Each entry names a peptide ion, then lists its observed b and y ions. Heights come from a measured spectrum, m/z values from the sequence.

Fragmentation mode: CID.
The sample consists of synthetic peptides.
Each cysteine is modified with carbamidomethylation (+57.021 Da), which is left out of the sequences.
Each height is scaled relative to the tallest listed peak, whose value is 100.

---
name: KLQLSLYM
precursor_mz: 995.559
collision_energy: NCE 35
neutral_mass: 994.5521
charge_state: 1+
msms:
- [846.508, 100, "b7"]
- [683.445, 66, "b6"]
- [570.361, 15, "b5"]
- [483.329, 11, "b4"]
- [754.380, 4, "y6"]
- [370.245, 3, "b3"]
- [867.464, 3, "y7"]

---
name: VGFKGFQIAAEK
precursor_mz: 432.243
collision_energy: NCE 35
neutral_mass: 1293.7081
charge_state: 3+
msms:
- [598.327, 100, "y11++"]
- [418.230, 84, "y4"]
- [531.314, 62, "y5"]
- [569.816, 52, "y10++"]
- [382.708, 51, "b7++"]
- [764.409, 33, "b7"]
- [347.193, 31, "y3"]
- [474.769, 15, "b9++"]
- [304.166, 10, "b3"]
- [266.160, 9, "y5++"]
- [439.250, 9, "b8++"]
- [157.097, 8, "b2"]
- [496.282, 7, "y9++"]
- [636.350, 7, "b6"]
- [276.155, 5, "y2"]
- [209.618, 4, "y4++"]
- [510.287, 4, "b10++"]
- [574.809, 4, "b11++"]
- [147.113, 3, "y1"]
- [330.190, 3, "y6++"]
- [403.724, 3, "y7++"]
- [877.493, 3, "b8"]
- [318.679, 2, "b6++"]
- [659.372, 2, "y6"]
- [863.462, 2, "y8"]

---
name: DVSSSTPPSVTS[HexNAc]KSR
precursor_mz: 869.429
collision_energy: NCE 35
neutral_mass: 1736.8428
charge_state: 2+
msms:
- [1161.611, 100, "y9"]
- [811.915, 24, "y14++"]
- [581.309, 19, "y9++"]
- [762.381, 16, "y13++"]
- [577.246, 8, "b6"]
- [718.865, 8, "y12++"]
- [781.405, 7, "y5"]
- [1262.659, 7, "y10"]
- [1064.558, 6, "y8"]
- [680.357, 4, "y4"]
- [782.373, 4, "b14++"]
- [880.473, 4, "y6"]
- [1349.691, 4, "y11"]
- [389.167, 2, "b4"]
- [532.783, 2, "y8++"]
- [631.833, 2, "y10++"]
- [957.452, 2, "b10"]
- [967.505, 2, "y7"]
- [302.135, 1, "b3"]
- [675.349, 1, "y11++"]

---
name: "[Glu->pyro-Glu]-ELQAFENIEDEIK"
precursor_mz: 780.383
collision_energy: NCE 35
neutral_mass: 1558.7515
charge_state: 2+
msms:
- [724.867, 100, "y12++"]
- [424.219, 76, "b4"]
- [633.309, 65, "y5"]
- [989.479, 59, "y8"]
- [668.325, 55, "y11++"]
- [353.182, 45, "b3"]
- [571.287, 42, "b5"]
- [927.457, 40, "b8"]
- [860.436, 39, "y7"]
- [700.330, 35, "b6"]
- [504.266, 31, "y4"]
- [746.393, 29, "y6"]
- [1136.547, 29, "y9"]
- [1413.653, 22, "b12"]
- [1300.569, 17, "b11"]
- [1056.500, 16, "b9"]
- [1207.584, 16, "y10"]
- [260.197, 11, "y2"]
- [389.239, 9, "y3"]
- [604.296, 8, "y10++"]
- [814.373, 8, "b7"]
- [495.243, 4, "y8++"]
- [1171.527, 4, "b10"]
- [430.722, 3, "y7++"]
- [1335.643, 3, "y11"]
- [1448.727, 1, "y12"]

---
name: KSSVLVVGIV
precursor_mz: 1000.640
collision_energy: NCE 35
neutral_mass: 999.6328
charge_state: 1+
msms:
- [883.561, 100, "b9"]
- [713.456, 44, "b7"]
- [614.387, 21, "b6"]
- [770.477, 15, "b8"]
- [515.319, 6, "b5"]
- [486.329, 3, "y5"]
- [387.260, 2, "y4"]
- [402.235, 1, "b4"]

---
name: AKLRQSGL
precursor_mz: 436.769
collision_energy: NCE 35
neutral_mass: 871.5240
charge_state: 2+
msms:
- [673.399, 100, "y6"]
- [401.251, 33, "y7++"]
- [560.315, 25, "y5"]
- [200.139, 17, "b2"]
- [371.222, 16, "b7++"]
- [342.711, 10, "b6++"]
- [404.214, 7, "y4"]
- [597.383, 7, "b5"]
- [313.223, 6, "b3"]
- [469.325, 6, "b4"]
- [741.437, 5, "b7"]
- [189.123, 4, "y2"]
- [684.415, 4, "b6"]
- [276.155, 2, "y3"]
- [132.102, 1, "y1"]

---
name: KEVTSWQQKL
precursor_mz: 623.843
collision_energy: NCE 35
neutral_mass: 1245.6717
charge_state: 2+
msms:
- [987.489, 100, "b8"]
- [1118.584, 85, "y9"]
- [989.541, 72, "y8"]
- [890.473, 62, "y7"]
- [558.296, 55, "b9++"]
- [859.431, 55, "b7"]
- [789.425, 49, "y6"]
- [731.372, 47, "b6"]
- [357.213, 40, "b3"]
- [458.261, 34, "b4"]
- [495.274, 32, "y8++"]
- [545.293, 32, "b5"]
- [702.393, 28, "y5"]
- [516.314, 26, "y4"]
- [260.197, 23, "y2"]
- [258.145, 17, "b2"]
- [388.255, 15, "y3"]
- [559.796, 13, "y9++"]
- [366.190, 9, "b6++"]
- [430.219, 9, "b7++"]
- [494.248, 9, "b8++"]
- [445.740, 6, "y7++"]
- [1115.584, 6, "b9"]
- [351.700, 2, "y5++"]
- [395.216, 2, "y6++"]

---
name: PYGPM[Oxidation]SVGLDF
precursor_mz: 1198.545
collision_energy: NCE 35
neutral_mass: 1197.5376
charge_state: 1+
msms:
- [1033.466, 100, "b10"]
- [938.429, 30, "y9"]
- [748.333, 27, "b7"]
- [918.439, 27, "b9"]
- [562.233, 25, "b5"]
- [881.407, 21, "y8"]
- [805.355, 5, "b8"]
- [649.265, 4, "b6"]
- [1101.492, 4, "y10"]
- [637.319, 3, "y6"]
- [550.287, 2, "y5"]
- [415.198, 1, "b4"]
- [784.355, 1, "y7"]

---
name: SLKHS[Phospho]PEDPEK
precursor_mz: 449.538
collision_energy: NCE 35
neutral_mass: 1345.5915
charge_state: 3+
msms:
- [488.235, 100, "y4"]
- [373.208, 59, "y3"]
- [357.669, 31, "y6++"]
- [430.189, 22, "b7++"]
- [573.745, 20, "y9++"]
- [441.168, 15, "y7++"]
- [600.750, 15, "b10++"]
- [201.123, 4, "b2"]
- [244.621, 4, "y4++"]
- [276.155, 4, "y2"]
- [317.141, 4, "b5++"]
- [147.113, 3, "y1"]
- [509.698, 3, "y8++"]
- [633.276, 3, "b5"]
- [714.330, 3, "y6"]
- [329.218, 2, "b3"]
- [536.229, 2, "b9++"]
- [617.278, 2, "y5"]
- [630.287, 2, "y10++"]
- [974.398, 2, "b8"]

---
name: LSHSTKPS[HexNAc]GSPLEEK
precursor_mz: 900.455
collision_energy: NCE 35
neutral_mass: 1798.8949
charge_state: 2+
msms:
- [800.397, 100, "y13++"]
- [1146.552, 97, "y9"]
- [654.357, 55, "b6"]
- [526.262, 32, "b5"]
- [615.335, 28, "y5"]
- [1524.754, 26, "b13"]
- [1274.647, 16, "y10"]
- [425.214, 15, "b4"]
- [1375.695, 14, "y11"]
- [1462.727, 12, "y12"]
- [338.182, 11, "b3"]
- [276.155, 7, "y2"]
- [759.388, 7, "y7"]
- [827.402, 7, "b14++"]
- [843.913, 7, "y14++"]
- [405.198, 6, "y3"]
- [1185.575, 6, "b10"]
- [1395.711, 5, "b12"]
- [380.198, 3, "y7++"]
- [698.359, 3, "b12++"]
- [702.367, 3, "y6"]
- [1049.500, 3, "y8"]
- [731.867, 2, "y12++"]
- [751.410, 2, "b7"]
- [762.881, 2, "b13++"]
- [1098.543, 2, "b9"]
- [521.264, 1, "b8++"]
- [549.775, 1, "b9++"]
- [573.780, 1, "y9++"]
- [1686.818, 1, "y14"]

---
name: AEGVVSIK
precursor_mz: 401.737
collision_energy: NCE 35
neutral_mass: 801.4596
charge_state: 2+
msms:
- [602.387, 100, "y6"]
- [201.087, 48, "b2"]
- [446.297, 25, "y4"]
- [347.229, 10, "y3"]
- [357.177, 10, "b4"]
- [456.245, 4, "b5"]
- [545.366, 4, "y5"]
- [258.108, 3, "b3"]
- [366.219, 3, "y7++"]
- [731.430, 3, "y7"]
- [147.113, 1, "y1"]

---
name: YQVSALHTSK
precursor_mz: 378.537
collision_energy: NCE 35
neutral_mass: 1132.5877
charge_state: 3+
msms:
- [421.740, 100, "y8++"]
- [292.129, 35, "b2"]
- [372.206, 18, "y7++"]
- [485.769, 8, "y9++"]
- [293.171, 4, "y5++"]
- [472.251, 4, "y4"]
- [328.690, 3, "y6++"]
- [656.373, 3, "y6"]
- [147.113, 2, "y1"]
- [236.629, 2, "y4++"]
- [335.193, 2, "y3"]
- [391.198, 2, "b3"]
- [494.248, 2, "b9++"]
- [743.405, 2, "y7"]
- [400.208, 1, "b7++"]
- [585.336, 1, "y5"]